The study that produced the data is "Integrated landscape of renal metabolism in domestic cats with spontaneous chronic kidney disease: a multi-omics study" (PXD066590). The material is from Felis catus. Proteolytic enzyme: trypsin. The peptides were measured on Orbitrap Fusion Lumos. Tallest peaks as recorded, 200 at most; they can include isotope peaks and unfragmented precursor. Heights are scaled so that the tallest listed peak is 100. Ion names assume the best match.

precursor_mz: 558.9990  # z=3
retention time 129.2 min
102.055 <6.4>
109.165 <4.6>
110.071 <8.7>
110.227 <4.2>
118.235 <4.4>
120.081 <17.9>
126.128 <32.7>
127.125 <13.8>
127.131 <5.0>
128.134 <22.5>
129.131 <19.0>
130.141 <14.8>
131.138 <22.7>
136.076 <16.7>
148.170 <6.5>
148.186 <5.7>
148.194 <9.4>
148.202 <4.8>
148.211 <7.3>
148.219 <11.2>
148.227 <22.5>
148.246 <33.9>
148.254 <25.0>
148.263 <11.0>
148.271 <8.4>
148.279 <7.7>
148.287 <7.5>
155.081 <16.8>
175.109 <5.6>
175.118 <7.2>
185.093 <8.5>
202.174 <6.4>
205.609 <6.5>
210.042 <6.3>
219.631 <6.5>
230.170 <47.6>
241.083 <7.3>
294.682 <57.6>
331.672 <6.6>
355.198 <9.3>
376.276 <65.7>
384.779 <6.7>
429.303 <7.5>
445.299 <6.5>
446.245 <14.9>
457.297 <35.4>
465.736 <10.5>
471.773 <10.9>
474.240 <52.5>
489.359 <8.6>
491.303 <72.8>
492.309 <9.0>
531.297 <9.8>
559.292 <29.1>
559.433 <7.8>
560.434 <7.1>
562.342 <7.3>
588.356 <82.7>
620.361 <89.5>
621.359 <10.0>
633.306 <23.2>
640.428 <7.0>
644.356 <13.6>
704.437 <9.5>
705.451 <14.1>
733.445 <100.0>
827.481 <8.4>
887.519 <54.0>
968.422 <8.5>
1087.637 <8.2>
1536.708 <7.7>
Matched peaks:
y1 +K[TMT6plex]: 376.28
y2 +D: 491.30
y3 +P: 588.36
y3++: 294.68
y7++: 471.77
b2 +[TMT6plex]-NL: 457.30
b3 +Y: 620.36
b4 +L: 733.45
b6 +PG: 887.52
b8 +LS: 1087.64
y6-H2O: 827.48
a2: 429.30
a4: 705.45
int(PG): 155.08
int(SP): 185.09
int(PGLS): 355.20
Imm-Y: 136.08
whole tag: 230.17
reporter ion: 126.13
reporter ion: 127.13
reporter ion: 127.13
reporter ion: 128.13
reporter ion: 129.13
reporter ion: 130.14
reporter ion: 131.14
y2 iso1: 492.31
b3 iso1: 621.36
Peptide: [TMT6plex]-NLYLPGLSPDK[TMT6plex] (confidence 0.99)
Error: -0.4 ppm | Share of listed intensity explained: 64% | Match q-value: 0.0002 | Protein: Secreted phosphoprotein 24 (SPP2, A0ABI8A913) | Location: 195-205 | Species: Felis catus